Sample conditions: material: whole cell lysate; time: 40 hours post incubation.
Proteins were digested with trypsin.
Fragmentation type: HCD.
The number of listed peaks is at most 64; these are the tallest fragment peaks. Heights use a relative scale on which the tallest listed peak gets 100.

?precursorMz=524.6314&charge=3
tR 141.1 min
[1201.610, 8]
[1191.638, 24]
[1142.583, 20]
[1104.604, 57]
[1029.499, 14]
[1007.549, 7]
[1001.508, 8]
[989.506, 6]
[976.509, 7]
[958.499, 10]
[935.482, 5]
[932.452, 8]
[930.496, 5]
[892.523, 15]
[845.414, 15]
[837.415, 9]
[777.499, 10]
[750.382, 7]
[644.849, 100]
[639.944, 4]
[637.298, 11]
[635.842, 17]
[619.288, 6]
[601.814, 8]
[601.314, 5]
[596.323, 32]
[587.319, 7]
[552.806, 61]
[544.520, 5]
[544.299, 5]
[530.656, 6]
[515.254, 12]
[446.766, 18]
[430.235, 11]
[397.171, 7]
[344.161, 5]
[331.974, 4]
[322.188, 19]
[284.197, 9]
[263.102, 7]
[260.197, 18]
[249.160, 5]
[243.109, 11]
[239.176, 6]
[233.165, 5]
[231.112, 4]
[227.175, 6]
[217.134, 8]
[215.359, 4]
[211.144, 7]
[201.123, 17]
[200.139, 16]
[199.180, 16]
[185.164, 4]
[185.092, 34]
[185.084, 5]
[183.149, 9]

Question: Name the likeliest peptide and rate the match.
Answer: GIIPSPDDRFTLLK
ID confidence: confident, 99%

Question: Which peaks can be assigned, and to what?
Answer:
y11++ 644.85
y9++ 552.81
y9 1104.60
int(PS) 185.09
y10++ 596.32
y10 1191.64
y2 260.20
y7++ 446.77
y11-H2O++ 635.84
int(II-CO) 199.18
y7 892.52
y11+++ 430.24
y6 777.50
int(IP-CO) 183.15
b3 284.20
y10-H2O++ 587.32
int(PSPD) 397.17
int(IP) 211.14
y8 1007.55
int(II) 227.18